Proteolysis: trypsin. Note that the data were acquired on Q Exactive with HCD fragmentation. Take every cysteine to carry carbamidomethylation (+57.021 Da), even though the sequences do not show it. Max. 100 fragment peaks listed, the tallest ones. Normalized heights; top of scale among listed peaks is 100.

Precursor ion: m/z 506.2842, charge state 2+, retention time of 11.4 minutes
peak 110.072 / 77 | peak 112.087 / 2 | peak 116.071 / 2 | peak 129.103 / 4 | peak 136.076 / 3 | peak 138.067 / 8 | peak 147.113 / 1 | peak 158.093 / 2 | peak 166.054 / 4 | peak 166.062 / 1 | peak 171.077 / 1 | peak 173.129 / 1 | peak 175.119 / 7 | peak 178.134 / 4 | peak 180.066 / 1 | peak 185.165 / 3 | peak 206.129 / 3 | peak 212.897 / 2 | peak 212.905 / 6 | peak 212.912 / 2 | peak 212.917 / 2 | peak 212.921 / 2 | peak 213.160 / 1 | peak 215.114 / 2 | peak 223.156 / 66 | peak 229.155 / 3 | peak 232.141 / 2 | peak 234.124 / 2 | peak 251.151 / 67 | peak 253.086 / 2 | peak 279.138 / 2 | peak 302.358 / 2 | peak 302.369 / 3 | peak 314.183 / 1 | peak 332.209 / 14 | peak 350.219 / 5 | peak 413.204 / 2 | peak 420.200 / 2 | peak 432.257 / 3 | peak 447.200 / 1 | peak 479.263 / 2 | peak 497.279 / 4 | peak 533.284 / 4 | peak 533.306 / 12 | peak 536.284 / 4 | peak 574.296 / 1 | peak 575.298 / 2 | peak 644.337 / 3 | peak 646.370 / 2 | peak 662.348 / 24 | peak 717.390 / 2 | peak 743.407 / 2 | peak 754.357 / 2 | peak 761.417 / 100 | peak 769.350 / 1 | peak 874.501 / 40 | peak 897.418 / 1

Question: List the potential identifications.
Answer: HLVETTVGR (near certain, 99%)

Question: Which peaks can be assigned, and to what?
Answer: 110.072 is immonium H | 112.087 is immonium R-NH3 | 158.093 is y1-NH3 | 175.119 is y1 | 185.165 is internal LV-CO | 213.160 is internal LV | 215.114 is y2-NH3 | 223.156 is a2 | 232.141 is y2 | 251.151 is b2 | 314.183 is y3-NH3 | 332.209 is b3-H2O | 350.219 is b3 | 432.257 is y4 | 479.263 is b4 | 497.279 is p-H2O++ | 533.306 is y5 | 644.337 is y6-H2O | 662.348 is y6 | 743.407 is y7-H2O | 761.417 is y7 | 874.501 is y8